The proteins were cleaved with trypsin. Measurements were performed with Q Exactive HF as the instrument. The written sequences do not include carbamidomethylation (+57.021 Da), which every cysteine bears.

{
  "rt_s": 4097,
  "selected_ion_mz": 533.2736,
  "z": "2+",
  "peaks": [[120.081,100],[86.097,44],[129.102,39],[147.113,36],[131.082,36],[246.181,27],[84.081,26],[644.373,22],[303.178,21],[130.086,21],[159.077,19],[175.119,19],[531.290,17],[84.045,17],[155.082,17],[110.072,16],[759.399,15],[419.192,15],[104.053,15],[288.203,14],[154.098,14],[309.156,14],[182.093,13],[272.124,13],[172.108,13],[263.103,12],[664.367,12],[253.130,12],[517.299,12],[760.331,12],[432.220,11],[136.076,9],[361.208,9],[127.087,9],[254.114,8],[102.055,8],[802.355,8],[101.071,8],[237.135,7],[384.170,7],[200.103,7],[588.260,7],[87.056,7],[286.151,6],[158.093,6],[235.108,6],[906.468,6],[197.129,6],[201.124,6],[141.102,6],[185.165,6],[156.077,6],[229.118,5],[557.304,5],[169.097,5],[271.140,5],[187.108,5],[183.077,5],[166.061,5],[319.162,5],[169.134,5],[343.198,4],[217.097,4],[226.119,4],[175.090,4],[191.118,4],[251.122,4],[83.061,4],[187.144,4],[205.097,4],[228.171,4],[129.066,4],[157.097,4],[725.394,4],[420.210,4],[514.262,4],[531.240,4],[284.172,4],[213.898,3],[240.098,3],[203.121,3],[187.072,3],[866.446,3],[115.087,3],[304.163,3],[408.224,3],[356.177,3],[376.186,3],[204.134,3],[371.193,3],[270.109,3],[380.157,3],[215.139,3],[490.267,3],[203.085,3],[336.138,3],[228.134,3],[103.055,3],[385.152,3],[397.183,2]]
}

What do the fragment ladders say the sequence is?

Precursor m/z 533.2736 at 2+ works out to 1064.533 Da neutral mass.

From a start of water plus a proton (19.018), the y ions read from the C-terminal end:
y1 147.113: +128.095 = K
y2 246.181: +99.068 = V
y3 361.208: +115.027 = D
y(n) 517.299: +156.091 = possibly R, or G + V
y(n) 664.367: +147.068 = F
y(n) 866.446: +202.079 = possibly A + M, or T + T
End of the y ladder to MH+: 199.09 = possibly A + Q

b ladder from the N-terminus, baseline proton = 1.007:
b2 200.103: +199.096 = possibly A + Q
b3 271.140: +71.037 = A

Given the precursor mass, the b ion at 271.140 and the y ion at 664.367 break bonds that are 131.04 apart: M

Combined: [gap 199.096]AMF[gap 156.091]DVK. These steps give only the mass of each gap.

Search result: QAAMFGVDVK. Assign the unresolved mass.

199.096: QA, 199.096 by calculation
156.091: GV, 156.090 by calculation
Whole peptide: calculated 1064.532 Da, measured 1064.533.

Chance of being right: 99%
What each peak is: 84.045 Q-NH3 immonium; 84.081 K-NH3 immonium; 101.071 a1; 104.053 M immonium; 120.081 F immonium; 129.102 y1-H2O; 130.086 y1-NH3; 147.113 y1; 172.108 a2; 182.093 b2-H2O; 183.077 b2-NH3; 200.103 b2; 228.171 y2-H2O; 246.181 y2; 253.130 b3-H2O; 254.114 b3-NH3; 271.140 b3; 272.124 internal-GVD; 304.163 internal-FGV; 336.138 internal-MFG; 343.198 y3-H2O; 361.208 y3; 371.193 internal-GVDV; 384.170 b4-H2O; 385.152 b4-NH3; 419.192 internal-FGVD; 517.299 y5; 531.240 b5-H2O; 588.260 b6-H2O; 664.367 y6; 802.355 b8-H2O; 866.446 y8
Probably co-isolated: IRDEMDIPAPGDIR [z=3] - 175.119 y1; 288.203 y2; 514.262 b4; 557.304 y5; 725.394 y7; 760.331 b6